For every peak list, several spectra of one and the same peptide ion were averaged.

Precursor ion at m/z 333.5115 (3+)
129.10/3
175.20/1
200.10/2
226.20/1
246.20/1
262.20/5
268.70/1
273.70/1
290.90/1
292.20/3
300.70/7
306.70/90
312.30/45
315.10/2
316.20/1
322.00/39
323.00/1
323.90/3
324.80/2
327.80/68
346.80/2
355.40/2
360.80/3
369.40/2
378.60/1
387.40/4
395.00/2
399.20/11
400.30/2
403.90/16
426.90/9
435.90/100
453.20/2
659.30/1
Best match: KPNLM(ox)HSR [99%]
Modifications: oxidation on M5
Chemical formula: C41H71N15O12S
Cleavages seen: 5 of 7
Fragment matches: 262.20 -> y2, 399.20 -> y3, 200.10 -> y3++, 387.40 -> y6++, 435.90 -> y7++, 453.20 -> b4, 300.70 -> b5++, 369.40 -> b6++, 426.90 -> y7-H2O++, 403.90 -> b7-H2O++, 312.30 -> a3, 327.80 -> prec-H2O+++, 400.30 -> y3 iso1

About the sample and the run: The analysed material came from Schizosaccharomyces pombe. Fragmentation: CID. MS2 resolution: low (0.5 m/z tolerance).